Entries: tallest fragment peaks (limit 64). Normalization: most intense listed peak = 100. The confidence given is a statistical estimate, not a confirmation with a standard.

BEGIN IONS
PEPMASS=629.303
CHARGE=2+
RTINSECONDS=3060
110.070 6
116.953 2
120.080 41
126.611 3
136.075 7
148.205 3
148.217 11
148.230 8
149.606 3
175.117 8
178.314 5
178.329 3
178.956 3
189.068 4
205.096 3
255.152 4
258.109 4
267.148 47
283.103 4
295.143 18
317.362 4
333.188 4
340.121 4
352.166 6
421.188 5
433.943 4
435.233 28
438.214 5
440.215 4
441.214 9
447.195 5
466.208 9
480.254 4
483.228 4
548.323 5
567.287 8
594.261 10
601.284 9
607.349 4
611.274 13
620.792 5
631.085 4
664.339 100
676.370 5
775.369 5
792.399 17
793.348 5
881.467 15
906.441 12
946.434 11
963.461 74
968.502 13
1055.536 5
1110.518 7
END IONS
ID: FFGNQPSFGTR
Confidence: 99%
Formula: C58H80N16O16
Bond coverage: 9 of 10
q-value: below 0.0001
Neutral mass: 1256.591 Da
Specificity: one end was not made by the enzyme
Residues whose order the peaks leave open: G9-T10
Fragment matches: 120.08 = imm. F, 175.12 = y1, 205.10 = internal FG, 267.15 = a2, 295.14 = b2, 333.19 = y3, 352.17 = b3, 438.21 = a4, 447.20 = internal FGNQ, 466.21 = b4, 480.25 = y4, 567.29 = y5, 594.26 = b5, 620.79 = prec-NH3++, 664.34 = y6, 775.37 = y7-NH3, 792.40 = y7, 906.44 = y8, 946.43 = y9-NH3, 963.46 = y9, 1110.52 = y10

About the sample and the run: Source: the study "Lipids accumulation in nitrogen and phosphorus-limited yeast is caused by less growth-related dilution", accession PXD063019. Organisms in this study: Yarrowia lipolytica and Rhodotorula toruloides. The sample: strain: IFO0880; material: cells; method: label-free data-dependent acquisition, Orbitrap Fusion Lumos. The enzyme used for digestion was trypsin. Fragmentation mode: HCD.